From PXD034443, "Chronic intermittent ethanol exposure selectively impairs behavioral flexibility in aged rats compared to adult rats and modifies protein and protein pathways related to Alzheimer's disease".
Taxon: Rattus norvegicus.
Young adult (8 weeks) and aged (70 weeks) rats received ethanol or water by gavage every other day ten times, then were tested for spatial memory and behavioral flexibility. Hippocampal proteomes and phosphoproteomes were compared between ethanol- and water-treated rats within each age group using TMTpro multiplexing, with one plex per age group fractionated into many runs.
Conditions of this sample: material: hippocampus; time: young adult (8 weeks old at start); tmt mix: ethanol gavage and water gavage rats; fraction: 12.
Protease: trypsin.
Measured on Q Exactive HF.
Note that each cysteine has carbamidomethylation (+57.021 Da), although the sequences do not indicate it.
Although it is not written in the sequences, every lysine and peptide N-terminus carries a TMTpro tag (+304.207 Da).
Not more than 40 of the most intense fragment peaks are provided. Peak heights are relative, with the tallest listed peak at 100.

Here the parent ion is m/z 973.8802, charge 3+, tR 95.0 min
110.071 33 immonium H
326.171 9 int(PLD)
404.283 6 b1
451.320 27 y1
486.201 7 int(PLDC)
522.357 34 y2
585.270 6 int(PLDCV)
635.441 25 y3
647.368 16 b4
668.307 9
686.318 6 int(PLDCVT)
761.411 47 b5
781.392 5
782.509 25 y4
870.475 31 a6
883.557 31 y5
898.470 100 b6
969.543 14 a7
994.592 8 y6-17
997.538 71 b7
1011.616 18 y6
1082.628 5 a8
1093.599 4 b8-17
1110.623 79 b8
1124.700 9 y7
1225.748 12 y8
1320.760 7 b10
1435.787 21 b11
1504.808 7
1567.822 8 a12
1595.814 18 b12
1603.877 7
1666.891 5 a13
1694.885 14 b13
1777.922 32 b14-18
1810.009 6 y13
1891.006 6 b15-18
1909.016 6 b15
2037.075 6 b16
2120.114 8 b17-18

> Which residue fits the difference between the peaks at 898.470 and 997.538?
The spacing of 99.068 matches valine (V), whose residue mass is 99.068.

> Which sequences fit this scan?
VGADNHVLPLDCVTLQTFLAK (confidence 99%)

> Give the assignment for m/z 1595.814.
Peak at m/z 1595.814, assigned b12: the first 12 residues (VGADNHVLPLDC), charge 1+.

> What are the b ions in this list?
b1, b4, b5, b6, b7, b8, b10, b11, b12, b13, b15 and b16.

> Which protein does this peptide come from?
Glycogen debranching enzyme (Agl, A6HVA9), residues 115 to 135.

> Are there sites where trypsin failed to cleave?
No, none.